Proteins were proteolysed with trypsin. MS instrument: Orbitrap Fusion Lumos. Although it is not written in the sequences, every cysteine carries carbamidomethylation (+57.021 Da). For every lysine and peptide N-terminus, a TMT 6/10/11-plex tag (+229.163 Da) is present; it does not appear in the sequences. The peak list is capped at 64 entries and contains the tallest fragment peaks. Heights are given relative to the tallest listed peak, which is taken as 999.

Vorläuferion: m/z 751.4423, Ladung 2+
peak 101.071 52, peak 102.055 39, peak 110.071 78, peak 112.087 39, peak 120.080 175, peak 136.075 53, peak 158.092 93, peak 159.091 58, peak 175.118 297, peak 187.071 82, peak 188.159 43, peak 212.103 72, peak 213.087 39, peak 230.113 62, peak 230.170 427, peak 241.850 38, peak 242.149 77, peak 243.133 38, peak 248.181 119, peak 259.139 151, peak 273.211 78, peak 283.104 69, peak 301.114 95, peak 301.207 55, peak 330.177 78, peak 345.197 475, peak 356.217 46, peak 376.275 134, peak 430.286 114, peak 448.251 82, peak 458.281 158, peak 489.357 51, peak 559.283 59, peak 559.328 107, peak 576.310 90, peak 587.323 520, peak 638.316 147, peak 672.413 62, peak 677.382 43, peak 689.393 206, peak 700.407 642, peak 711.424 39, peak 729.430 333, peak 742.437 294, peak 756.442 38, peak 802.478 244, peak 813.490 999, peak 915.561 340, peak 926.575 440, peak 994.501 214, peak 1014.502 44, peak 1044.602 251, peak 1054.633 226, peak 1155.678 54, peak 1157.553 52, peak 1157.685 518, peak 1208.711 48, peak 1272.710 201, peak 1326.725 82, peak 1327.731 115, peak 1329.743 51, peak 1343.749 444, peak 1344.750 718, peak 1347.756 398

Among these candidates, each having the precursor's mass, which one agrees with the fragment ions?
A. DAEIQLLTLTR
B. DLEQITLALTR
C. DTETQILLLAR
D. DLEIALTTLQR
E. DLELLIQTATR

Option E.

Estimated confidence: very high
Ions assigned:
175.118: y1
448.251: y4
576.310: y5
689.393: y6
802.478: y7
915.561: y8
1044.602: y9
1157.685: y10
345.197: b1
458.281: b2
587.323: b3
700.407: b4
813.490: b5
926.575: b6
1054.633: b7
1155.678: b8
158.092: y1-NH3
259.139: y2-NH3
330.177: y3-NH3
559.283: y5-NH3
1208.711: b9-H2O
430.286: a2
559.328: a3
672.413: a4
742.437: precursor-H2O^2
212.103: internal-QT-H2O
230.113: internal-QT
242.149: internal-IQ
243.133: internal-LE
356.217: internal-LEL
101.071: Q immonium
102.055: E immonium
112.087: R-NH3 immonium
230.170: intact tag